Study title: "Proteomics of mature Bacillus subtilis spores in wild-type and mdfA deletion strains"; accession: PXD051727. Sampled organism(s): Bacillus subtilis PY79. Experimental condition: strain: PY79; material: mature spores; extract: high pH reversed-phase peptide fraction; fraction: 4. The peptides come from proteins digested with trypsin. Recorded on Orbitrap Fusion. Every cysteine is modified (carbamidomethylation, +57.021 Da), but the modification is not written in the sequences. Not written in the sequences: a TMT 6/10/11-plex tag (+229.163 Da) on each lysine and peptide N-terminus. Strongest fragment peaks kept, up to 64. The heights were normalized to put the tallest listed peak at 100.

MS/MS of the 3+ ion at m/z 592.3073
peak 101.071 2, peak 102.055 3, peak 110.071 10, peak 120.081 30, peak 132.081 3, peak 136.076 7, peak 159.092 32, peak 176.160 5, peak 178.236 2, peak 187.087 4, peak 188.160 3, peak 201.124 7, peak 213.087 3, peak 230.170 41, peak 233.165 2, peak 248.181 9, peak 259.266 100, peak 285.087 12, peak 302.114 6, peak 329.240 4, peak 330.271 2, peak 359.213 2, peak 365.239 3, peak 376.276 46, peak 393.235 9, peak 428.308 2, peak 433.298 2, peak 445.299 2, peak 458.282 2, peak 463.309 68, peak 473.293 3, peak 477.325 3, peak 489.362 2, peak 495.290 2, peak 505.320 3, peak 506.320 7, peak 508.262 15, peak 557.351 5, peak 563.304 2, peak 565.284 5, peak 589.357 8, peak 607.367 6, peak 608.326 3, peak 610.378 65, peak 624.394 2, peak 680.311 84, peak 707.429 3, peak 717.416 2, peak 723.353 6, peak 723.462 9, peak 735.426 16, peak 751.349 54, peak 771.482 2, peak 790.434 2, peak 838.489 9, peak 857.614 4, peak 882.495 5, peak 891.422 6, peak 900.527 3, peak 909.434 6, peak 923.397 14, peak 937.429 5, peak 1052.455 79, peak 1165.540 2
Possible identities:
1) YDGDAWDIFSK (confidence 99%)
Modified residues: only the fixed ones; Molecular formula: C77[13C]8H121N15[15N]2O24; Precursor mass error: +1.2 ppm; Matched intensity: 68%; Backbone bonds with an ion: 10 of 10; Protein match: Probable NADH-dependent butanol dehydrogenase 2 (yugK, O05240); Residues: 113-123; Precursor neutral mass: 1773.900 Da; Order not fixed by the main ion series: none
Assignments: 120.081 (immonium F), 136.076 (immonium Y), 159.092 (immonium W), 230.170 (tag ion), 302.114 (int WD), 365.239 (a1), 376.276 (y1), 393.235 (b1), 445.299 (y2-H2O), 463.309 (y2), 508.262 (b2), 565.284 (b3), 610.378 (y3), 680.311 (b4), 723.353 (a5), 723.462 (y4), 751.349 (b5), 838.489 (y5), 909.434 (a6), 937.429 (b6), 1052.455 (b7), 1165.540 (b8)